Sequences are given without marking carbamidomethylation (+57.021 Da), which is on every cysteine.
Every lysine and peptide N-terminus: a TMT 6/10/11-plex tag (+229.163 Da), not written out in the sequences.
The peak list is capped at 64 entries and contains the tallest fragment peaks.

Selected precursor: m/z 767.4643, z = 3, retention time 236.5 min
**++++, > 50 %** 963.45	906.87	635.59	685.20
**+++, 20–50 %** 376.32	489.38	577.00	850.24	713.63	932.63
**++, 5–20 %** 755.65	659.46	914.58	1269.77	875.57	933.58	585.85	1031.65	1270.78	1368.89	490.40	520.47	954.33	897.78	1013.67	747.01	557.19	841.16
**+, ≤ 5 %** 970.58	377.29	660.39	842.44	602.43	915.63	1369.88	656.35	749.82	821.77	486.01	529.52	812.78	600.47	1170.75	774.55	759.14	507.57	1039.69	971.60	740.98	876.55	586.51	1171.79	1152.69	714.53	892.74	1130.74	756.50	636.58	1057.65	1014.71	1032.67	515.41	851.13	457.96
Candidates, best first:
- SLAVLEGASLVVGTDGLIK, probability 0.99
Modifications: only the fixed ones
Chemical formula: C98[13C]8H184N22[15N]2O31
Intensity explained: 85%
Cleavages seen: 12 of 18
From protein: Probable imidazolonepropionase (Amdhd1, D4AAV1)
Protein's organism: Rattus norvegicus
Precursor neutral mass: 2299.371 Da
Fragment ions: 376.32 y1, 377.29 y1 13C, 489.38 y2, 490.40 y2 13C, 529.52 b9++, 577.00 b10-H2O++, 585.85 b10++, 600.47 b4, 602.43 y3, 635.59 b11++, 659.46 y4, 660.39 y4 13C, 685.20 b12++, 713.63 b13++ or b5, 774.55 y5, 850.24 b16++, 875.57 y6, 876.55 y6 13C, 906.87 b17++, 914.58 y7-H2O, 932.63 y7, 933.58 y7 13C, 963.45 b18++, 970.58 b8, 971.60 b8 13C, 1013.67 y8-H2O, 1031.65 y8, 1032.67 y8 13C, 1057.65 b9, 1130.74 y9, 1152.69 b10-H2O, 1170.75 b10, 1171.79 b10 13C, 1269.77 b11, 1270.78 b11 13C, 1368.89 b12, 1369.88 b12 13C

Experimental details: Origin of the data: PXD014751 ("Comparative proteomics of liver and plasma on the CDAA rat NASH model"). Sample species: Rattus norvegicus. Sample details: strain: Han Wistar (RjHan:WI); time: 12 weeks on diet; diet: CDAA and CSAA animals mixed in one TMT plex. Protein digestion was performed with trypsin. MS2 spectra: CID, acquired on Orbitrap Fusion Lumos. Fragments were measured at unit resolution, so match them within 0.5 m/z.